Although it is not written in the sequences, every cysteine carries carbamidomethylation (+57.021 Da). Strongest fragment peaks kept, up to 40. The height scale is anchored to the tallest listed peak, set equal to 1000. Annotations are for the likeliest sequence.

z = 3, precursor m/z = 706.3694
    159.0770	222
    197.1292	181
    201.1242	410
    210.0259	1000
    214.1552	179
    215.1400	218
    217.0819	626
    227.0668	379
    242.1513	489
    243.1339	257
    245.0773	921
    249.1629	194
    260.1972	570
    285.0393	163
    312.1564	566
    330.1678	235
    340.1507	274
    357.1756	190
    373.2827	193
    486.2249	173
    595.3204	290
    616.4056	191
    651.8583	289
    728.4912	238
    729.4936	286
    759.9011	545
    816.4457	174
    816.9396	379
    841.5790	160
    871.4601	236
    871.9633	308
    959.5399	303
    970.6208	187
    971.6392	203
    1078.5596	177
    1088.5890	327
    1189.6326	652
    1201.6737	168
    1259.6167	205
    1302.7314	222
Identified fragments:
260.20,y2
373.28,y3
616.41,y5
729.49,y6
959.54,y8
1088.59,y9
1189.63,y10
595.32,y10++
1302.73,y11
651.86,y11++
759.90,y13++
816.45,y14++
245.08,b2
486.22,b4
871.46,y15-H2O++
871.96,y15-NH3++
227.07,b2-H2O
340.15,b3-H2O
217.08,a2
330.17,a3
197.13,internal LT-H2O
201.12,internal LS
214.16,internal IQ-CO
215.14,internal LT
242.15,internal IQ
243.13,internal EL
357.18,internal DIQ
Hits:
1. EDIQLSELTEDDIKDILK | high, 99%
Molecular formula: C91H153N21O36; Monoisotopic mass: 2116.0787 Da; Intensity explained: 70%; Bonds covered: 11 of 17; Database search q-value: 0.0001

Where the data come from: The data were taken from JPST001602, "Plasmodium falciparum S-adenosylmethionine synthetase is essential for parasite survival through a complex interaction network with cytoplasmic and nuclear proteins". Conditions of this sample: organism: Plasmodium falciparum; strain: NF54; extract: streptavidin pull-down of biotinylated proteins; method: nanoLC-MS/MS Orbitrap Exploris 480 DDA positive mode. Cleavage enzyme: trypsin. Peptide fragmentation: HCD.